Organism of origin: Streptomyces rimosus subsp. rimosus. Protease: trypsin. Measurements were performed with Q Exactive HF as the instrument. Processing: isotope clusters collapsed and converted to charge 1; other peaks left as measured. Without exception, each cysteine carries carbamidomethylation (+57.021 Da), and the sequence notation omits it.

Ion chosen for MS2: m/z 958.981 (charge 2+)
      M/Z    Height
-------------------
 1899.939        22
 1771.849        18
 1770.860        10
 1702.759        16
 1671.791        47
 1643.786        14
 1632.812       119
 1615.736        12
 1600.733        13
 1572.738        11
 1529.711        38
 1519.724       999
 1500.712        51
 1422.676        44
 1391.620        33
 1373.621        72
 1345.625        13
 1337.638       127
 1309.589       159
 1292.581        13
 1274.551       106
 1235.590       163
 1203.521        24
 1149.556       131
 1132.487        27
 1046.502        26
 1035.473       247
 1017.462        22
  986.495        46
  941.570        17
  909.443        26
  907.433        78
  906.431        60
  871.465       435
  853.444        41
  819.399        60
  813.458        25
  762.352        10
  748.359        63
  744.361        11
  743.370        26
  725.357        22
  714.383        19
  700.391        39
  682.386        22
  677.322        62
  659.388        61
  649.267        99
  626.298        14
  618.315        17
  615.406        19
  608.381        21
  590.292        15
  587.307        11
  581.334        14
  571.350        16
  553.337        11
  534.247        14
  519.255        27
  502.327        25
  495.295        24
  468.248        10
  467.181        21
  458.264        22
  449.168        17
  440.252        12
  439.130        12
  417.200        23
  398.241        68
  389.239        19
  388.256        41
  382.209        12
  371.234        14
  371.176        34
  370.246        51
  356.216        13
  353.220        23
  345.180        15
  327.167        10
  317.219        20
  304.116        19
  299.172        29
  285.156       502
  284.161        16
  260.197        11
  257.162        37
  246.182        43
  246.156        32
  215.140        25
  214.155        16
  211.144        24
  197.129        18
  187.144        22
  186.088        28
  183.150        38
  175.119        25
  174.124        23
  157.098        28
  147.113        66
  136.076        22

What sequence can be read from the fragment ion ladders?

Converting the precursor at m/z 958.981 (2+) to neutral mass gives 1915.947 Da.

y series | from C-terminus | start H2O + H+ (19.018):
y1 147.113: +128.095 = K
y2 246.182: +99.069 = V
y3 317.219: +71.037 = A
y4 388.256: +71.037 = A
y6 659.388: +271.132 = a gap that fits D + R (order open)
y8 871.465: +212.077 = a gap that fits D + P (order open)
y9 986.495: +115.030 = D
y10 1149.556: +163.061 = Y
y11 1309.589: +160.033 = C(+57.02)
y12 1422.676: +113.087 = L/I
y13 1519.724: +97.048 = P
y14 1632.812: +113.088 = L/I
Last y ion to whole peptide (MH+): 284.14 = a gap that fits F + H, or Q + R (order open)

Series: b; read from: N-terminus; start: a proton (1.007):
b(n) 157.098: +156.091 = a gap that fits R, or G + V (order open)
b(n) 285.156: +128.058 = Q
b(n) 398.241: +113.085 = L/I
b(n) 495.295: +97.054 = P
b(n) 608.381: +113.086 = L/I
b(n) 1046.502: +438.121 = a gap, not read here
b(n) 1529.711: +483.209 = a gap, not read here
b(n) 1671.791: +142.080 = a mass that would fit A + A
b(n) 1770.860: +99.069 = V
Interval from the last b ion to the full peptide (MH+ less H2O): 128.08 = K

From these steps alone: <gap 156.091>QLPLCYD<gap 212.077><gap 271.132>AAVK. Mass does not tell L from I, so L stands for either.

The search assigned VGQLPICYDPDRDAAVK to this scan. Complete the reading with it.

The gap of 156.091 is VG, calculated 156.090.
The gap of 212.077 is PD, calculated 212.080.
The gap of 271.132 is RD, calculated 271.128.
The peptide's calculated mass is 1915.946 Da.

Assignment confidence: 99%
Fragment matches: y13 1519.724, b3 285.156, y8 871.465, y11 1309.589, y10 1149.556, y14 1632.812, internal PICYD 649.267, b4 398.241, y1 147.113, y6 659.388, y4-H2O 370.246, b15 1671.791, y9 986.495, y12 1422.676, y2 246.182, y4 388.256, internal LP-CO 183.150, b13 1529.711, a3 257.162, internal PIC 371.176, internal GQL 299.172, b2 157.098, internal GQ 186.088, b9 1046.502, y16^2+ 909.443, internal LP 211.144, b5 495.295, immonium Y 136.076, b6 608.381, y3 317.219, b16 M+1 1771.849, a15 1643.786, y4-NH3 371.234, internal CYD 439.130, b16 1770.860